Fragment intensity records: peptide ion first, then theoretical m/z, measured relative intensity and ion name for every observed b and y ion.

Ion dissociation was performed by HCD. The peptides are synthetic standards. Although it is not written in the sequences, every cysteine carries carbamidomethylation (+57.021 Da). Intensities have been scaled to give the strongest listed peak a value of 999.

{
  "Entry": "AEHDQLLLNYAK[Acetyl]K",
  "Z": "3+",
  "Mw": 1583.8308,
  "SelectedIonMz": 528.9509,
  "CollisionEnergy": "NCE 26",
  "ions": {"147.11": [40, "y(1)"], "276.16": [40, "y(4)++"], "291.12": [20, "b(5)++"], "317.22": [140, "y(2)"], "333.18": [50, "y(5)++"], "338.15": [20, "b(3)"], "347.66": [120, "b(6)++"], "388.26": [320, "y(3)"], "389.73": [120, "y(6)++"], "404.20": [160, "b(7)++"], "446.27": [20, "y(7)++"], "453.17": [30, "b(4)"], "460.75": [40, "b(8)++"], "517.77": [30, "b(9)++"], "551.32": [390, "y(4)"], "581.23": [210, "b(5)"], "599.30": [50, "b(10)++"], "665.36": [999, "y(5)"], "692.88": [10, "y(11)++"], "694.32": [969, "b(6)"], "778.45": [629, "y(6)"], "807.40": [779, "b(7)"], "891.53": [80, "y(7)"], "920.48": [110, "b(8)"], "1034.53": [60, "b(9)"]}
}

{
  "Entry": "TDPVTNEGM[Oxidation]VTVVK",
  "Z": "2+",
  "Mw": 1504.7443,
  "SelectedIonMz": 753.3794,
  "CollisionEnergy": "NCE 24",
  "ions": {"147.11": [30, "y(1)"], "217.08": [30, "b(2)"], "246.18": [40, "y(2)"], "314.13": [50, "b(3)"], "345.25": [20, "y(3)"], "413.20": [60, "b(4)"], "446.30": [30, "y(4)"], "514.25": [30, "b(5)"], "545.37": [10, "y(5)"], "645.34": [999, "y(12)++"], "702.86": [20, "y(13)++"], "749.42": [70, "y(7)"], "757.34": [20, "b(7)"], "878.47": [40, "y(8)"], "992.51": [100, "y(9)"], "1093.56": [190, "y(10)"], "1192.62": [30, "y(11)"], "1289.68": [40, "y(12)"]}
}

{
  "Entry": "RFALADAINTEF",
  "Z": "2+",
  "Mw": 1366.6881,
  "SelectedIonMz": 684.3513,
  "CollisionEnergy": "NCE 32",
  "ions": {"166.09": [330, "y(1)"], "295.13": [60, "y(2)"], "337.68": [40, "b(6)++"], "373.20": [80, "b(7)++"], "375.21": [20, "b(3)"], "396.18": [30, "y(3)"], "429.75": [30, "b(8)++"], "486.77": [20, "b(9)++"], "488.30": [100, "b(4)"], "510.22": [20, "y(4)"], "537.29": [130, "b(10)++"], "559.34": [100, "b(5)"], "674.36": [669, "b(6)"], "745.40": [979, "b(7)"], "858.48": [999, "b(8)"], "972.53": [490, "b(9)"], "1073.57": [160, "b(10)"], "1202.62": [120, "b(11)"]}
}

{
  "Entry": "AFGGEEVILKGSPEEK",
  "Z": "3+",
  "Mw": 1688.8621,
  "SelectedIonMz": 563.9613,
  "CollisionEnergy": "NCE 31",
  "ions": {"147.11": [50, "y(1)"], "219.11": [140, "b(2)"], "276.16": [70, "y(2)"], "387.70": [20, "y(7)++"], "500.79": [20, "y(9)++"], "502.25": [80, "y(4)"], "550.32": [40, "y(10)++"], "589.28": [20, "y(5)"], "614.84": [60, "y(11)++"], "646.30": [170, "y(6)"], "679.36": [30, "y(12)++"], "707.87": [120, "y(13)++"], "736.39": [999, "y(14)++"], "774.40": [120, "y(7)"], "809.92": [60, "y(15)++"], "887.48": [160, "y(8)"], "1000.57": [140, "y(9)"], "1099.64": [40, "y(10)"]}
}

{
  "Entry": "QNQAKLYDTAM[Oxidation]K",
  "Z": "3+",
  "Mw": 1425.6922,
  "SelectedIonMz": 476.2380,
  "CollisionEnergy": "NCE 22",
  "ions": {"233.62": [71, "y(4)++"], "243.11": [143, "b(2)"], "291.13": [71, "y(5)++"], "365.19": [214, "y(3)"], "372.67": [214, "y(6)++"], "429.21": [143, "y(7)++"], "466.23": [500, "y(4)"], "493.25": [428, "y(8)++"], "528.77": [571, "y(9)++"], "581.26": [999, "y(5)"], "592.80": [428, "y(10)++"], "649.82": [357, "y(11)++"], "744.32": [428, "y(6)"], "857.41": [143, "y(7)"]}
}

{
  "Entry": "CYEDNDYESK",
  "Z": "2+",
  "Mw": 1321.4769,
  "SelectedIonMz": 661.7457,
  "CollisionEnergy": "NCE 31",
  "ions": {"147.11": [330, "y(1)"], "234.14": [500, "y(2)"], "324.10": [270, "b(2)"], "363.19": [200, "y(3)"], "453.14": [210, "b(3)"], "526.25": [240, "y(4)"], "755.32": [230, "y(6)"], "870.35": [490, "y(7)"], "999.39": [999, "y(8)"], "1162.45": [180, "y(9)"]}
}

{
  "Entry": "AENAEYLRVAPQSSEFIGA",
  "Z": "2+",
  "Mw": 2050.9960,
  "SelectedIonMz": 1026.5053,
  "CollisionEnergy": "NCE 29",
  "ions": {"201.09": [30, "b(2)"], "260.16": [60, "y(3)"], "315.13": [60, "b(3)"], "386.17": [30, "b(4)"], "515.21": [30, "b(5)"], "671.84": [30, "b(12)++"], "678.27": [20, "b(6)"], "715.36": [50, "b(13)++"], "791.36": [20, "b(7)"], "823.39": [90, "b(15)++"], "896.93": [170, "b(16)++"], "935.45": [240, "y(9)"], "947.46": [90, "b(8)"], "953.47": [50, "b(17)++"], "981.98": [20, "b(18)++"], "1046.53": [170, "b(9)"], "1117.56": [999, "b(10)"], "1214.62": [30, "b(11)"], "1261.65": [50, "y(12)"], "1342.68": [90, "b(12)"], "1374.74": [30, "y(13)"], "1429.71": [50, "b(13)"], "1516.74": [30, "b(14)"], "1537.80": [30, "y(14)"], "1645.78": [90, "b(15)"], "1792.85": [40, "b(16)"]}
}

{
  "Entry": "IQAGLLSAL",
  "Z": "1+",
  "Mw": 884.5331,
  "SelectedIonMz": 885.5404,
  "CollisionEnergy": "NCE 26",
  "ions": {"242.15": [390, "b(2)"], "290.17": [80, "y(3)"], "313.19": [130, "b(3)"], "370.21": [519, "b(4)"], "403.26": [130, "y(4)"], "483.29": [999, "b(5)"], "573.36": [170, "y(6)"], "596.38": [809, "b(6)"], "644.40": [390, "y(7)"], "683.41": [270, "b(7)"], "754.45": [539, "b(8)"]}
}

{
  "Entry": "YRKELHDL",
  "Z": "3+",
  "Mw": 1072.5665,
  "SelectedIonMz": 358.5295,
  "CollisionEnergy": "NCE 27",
  "ions": {"132.10": [230, "y(1)"], "247.13": [130, "y(2)"], "289.16": [70, "b(4)++"], "320.17": [80, "b(2)"], "384.19": [80, "y(3)"], "414.23": [999, "b(6)++"], "448.27": [90, "b(3)"], "455.76": [90, "y(7)++"], "471.74": [799, "b(7)++"], "497.27": [50, "y(4)"], "577.31": [90, "b(4)"], "690.39": [80, "b(5)"]}
}

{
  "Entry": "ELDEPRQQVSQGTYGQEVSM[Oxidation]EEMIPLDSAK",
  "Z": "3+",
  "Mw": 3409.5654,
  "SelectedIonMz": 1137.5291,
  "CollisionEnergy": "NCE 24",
  "ions": {"218.15": [23, "y(2)"], "305.18": [68, "y(3)"], "420.21": [68, "y(4)"], "630.35": [999, "y(6)"], "743.43": [114, "y(7)"], "868.42": [23, "b(7)"], "874.47": [45, "y(8)"], "890.41": [23, "y(16)++"], "908.93": [68, "b(16)++"], "971.94": [23, "y(17)++"], "973.45": [136, "b(17)++"], "996.47": [45, "b(8)"], "1003.51": [45, "y(9)"], "1022.98": [91, "b(18)++"], "1050.98": [23, "y(19)++"], "1095.54": [159, "b(9)"], "1182.57": [45, "b(10)"], "1204.54": [45, "b(21)++"], "1279.59": [68, "y(11)"], "1310.63": [91, "b(11)"], "1334.58": [45, "b(23)++"], "1366.62": [250, "y(12)"], "1391.12": [68, "b(24)++"], "1465.69": [68, "y(13)"], "1468.70": [68, "b(13)"], "1594.73": [45, "y(14)"], "1631.77": [45, "b(14)"], "1632.74": [68, "b(29)++"]}
}

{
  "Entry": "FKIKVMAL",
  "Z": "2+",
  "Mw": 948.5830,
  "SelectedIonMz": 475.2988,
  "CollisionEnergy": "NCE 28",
  "ions": {"132.10": [400, "y(1)"], "203.14": [340, "y(2)"], "276.17": [400, "b(2)"], "334.18": [60, "y(3)"], "374.23": [30, "b(6)++"], "389.25": [140, "b(3)"], "401.76": [280, "y(7)++"], "409.75": [190, "b(7)++"], "433.25": [50, "y(4)"], "517.35": [40, "b(4)"], "561.34": [250, "y(5)"], "616.42": [90, "b(5)"], "674.43": [999, "y(6)"], "747.46": [190, "b(6)"], "802.52": [140, "y(7)"], "818.50": [280, "b(7)"]}
}